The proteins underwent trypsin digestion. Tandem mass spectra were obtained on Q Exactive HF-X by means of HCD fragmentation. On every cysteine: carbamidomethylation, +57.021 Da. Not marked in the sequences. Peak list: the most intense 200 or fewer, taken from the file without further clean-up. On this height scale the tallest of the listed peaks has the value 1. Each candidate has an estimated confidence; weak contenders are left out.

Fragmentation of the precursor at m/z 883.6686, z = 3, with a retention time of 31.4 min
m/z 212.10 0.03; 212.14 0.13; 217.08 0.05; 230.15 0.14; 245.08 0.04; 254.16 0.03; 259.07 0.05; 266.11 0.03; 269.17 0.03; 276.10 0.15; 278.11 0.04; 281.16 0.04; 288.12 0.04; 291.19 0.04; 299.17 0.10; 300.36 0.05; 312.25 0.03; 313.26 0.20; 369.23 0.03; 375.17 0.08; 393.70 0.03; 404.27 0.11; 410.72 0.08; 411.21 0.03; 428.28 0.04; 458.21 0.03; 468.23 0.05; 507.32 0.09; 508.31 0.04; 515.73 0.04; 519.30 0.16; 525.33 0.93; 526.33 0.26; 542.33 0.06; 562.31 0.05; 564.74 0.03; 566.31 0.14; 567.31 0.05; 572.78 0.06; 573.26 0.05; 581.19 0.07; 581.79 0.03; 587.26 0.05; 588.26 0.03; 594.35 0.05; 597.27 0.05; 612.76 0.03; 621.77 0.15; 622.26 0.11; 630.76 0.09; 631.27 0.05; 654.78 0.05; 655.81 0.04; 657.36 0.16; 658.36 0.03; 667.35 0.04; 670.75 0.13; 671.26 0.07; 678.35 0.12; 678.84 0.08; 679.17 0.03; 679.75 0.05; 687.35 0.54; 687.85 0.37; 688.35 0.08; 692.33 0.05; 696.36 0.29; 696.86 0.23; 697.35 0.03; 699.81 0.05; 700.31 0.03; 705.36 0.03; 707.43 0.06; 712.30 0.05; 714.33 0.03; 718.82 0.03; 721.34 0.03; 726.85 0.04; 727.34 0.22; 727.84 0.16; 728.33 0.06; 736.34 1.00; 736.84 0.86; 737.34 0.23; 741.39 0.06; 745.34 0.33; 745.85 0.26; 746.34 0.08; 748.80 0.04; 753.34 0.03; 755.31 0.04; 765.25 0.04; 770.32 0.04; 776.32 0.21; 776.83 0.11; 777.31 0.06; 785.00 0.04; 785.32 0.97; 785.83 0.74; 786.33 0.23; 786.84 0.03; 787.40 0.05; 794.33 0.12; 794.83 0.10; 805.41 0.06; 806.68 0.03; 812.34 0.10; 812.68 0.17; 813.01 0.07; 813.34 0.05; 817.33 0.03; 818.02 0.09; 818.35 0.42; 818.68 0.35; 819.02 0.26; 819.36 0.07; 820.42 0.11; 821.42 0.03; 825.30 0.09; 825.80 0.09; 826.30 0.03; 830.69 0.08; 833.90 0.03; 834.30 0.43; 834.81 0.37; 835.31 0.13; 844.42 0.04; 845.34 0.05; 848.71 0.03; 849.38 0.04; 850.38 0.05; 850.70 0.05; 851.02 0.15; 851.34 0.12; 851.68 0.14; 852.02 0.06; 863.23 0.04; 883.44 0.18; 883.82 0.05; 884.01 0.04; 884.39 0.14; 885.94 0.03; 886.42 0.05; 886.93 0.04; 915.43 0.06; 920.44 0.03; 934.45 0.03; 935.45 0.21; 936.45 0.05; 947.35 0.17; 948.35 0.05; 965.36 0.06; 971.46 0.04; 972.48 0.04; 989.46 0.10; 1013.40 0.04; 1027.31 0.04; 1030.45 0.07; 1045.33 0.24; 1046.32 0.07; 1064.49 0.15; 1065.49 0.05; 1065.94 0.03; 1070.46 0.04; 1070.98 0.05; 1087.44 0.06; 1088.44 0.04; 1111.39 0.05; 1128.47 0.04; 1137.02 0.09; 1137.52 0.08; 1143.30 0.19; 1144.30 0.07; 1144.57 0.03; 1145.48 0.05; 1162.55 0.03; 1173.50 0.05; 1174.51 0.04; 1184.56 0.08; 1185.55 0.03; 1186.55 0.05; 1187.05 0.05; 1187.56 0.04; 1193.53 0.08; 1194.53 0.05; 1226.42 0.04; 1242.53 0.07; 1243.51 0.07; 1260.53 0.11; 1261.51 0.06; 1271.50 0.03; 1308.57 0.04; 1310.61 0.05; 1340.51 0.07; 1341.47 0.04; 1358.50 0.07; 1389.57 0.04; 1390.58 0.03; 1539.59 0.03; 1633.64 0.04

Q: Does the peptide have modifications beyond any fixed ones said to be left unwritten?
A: Yes. Reportable: a heavy SILAC label on R1, phosphorylation on S5, phosphorylation on S6, a SILAC label on K19 and a heavy SILAC label on R20.

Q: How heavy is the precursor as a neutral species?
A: Computed: 2647.984 Da. Method: (m/z − 1.00728) × 3.

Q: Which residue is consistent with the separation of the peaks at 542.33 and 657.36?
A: The spacing comes out at 115.03. That corresponds to aspartate (D), residue mass 115.03.

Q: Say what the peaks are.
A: 313.26: y2 +K[+4.0251]R[+6.0201]; 542.33: y4 +ND; 657.36: y5 +D; 820.42: y6 +Y; 410.72: y6++; 935.45: y7 +D; 468.23: y7++; 1064.49: y8 +E; 1193.53: y9 +E; 597.27: y9++; 1308.57: y10 +D; 654.78: y10++; 712.30: y11++ +D; 291.19: b2 +R[+6.0201]Q; 404.27: b3 +I; 519.30: b4 +D; 1111.39: b8; 1226.42: b9 +D; 1013.40: b8-H3PO4; 1358.50: b11-H3PO4; 679.75: b11-H3PO4++; 1045.33: b16-H2O++; 851.02: prec-H3PO4+++; 411.21: y6++ isotope; 658.36: y5 isotope; 821.42: y6 isotope; 936.45: y7 isotope; 1065.49: y8 isotope; 1194.53: y9 isotope

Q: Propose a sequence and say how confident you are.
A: R[+6.0201]QIDS[+79.9663]S[+79.9663]EEDDDEEDYDNDK[+4.0251]R[+6.0201]
ID confidence: secure, 99%
Could also be: nothing close

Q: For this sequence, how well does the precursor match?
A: +2.4 ppm, based on a calculated m/z of 883.6665.